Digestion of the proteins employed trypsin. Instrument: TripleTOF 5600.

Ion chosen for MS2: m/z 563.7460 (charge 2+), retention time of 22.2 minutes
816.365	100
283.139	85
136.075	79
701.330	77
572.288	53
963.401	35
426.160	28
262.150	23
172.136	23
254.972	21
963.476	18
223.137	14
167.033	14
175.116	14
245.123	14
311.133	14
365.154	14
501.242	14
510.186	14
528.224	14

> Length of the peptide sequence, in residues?
Number of residues: 8.

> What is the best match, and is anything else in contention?
YFDEYFSR [99%]

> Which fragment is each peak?
175.12 -> y1; 262.15 -> y2; 572.29 -> y4; 701.33 -> y5; 816.37 -> y6; 963.40 -> y7; 426.16 -> b3; 245.12 -> y2-NH3; 283.14 -> a2; 136.08 -> imm. Y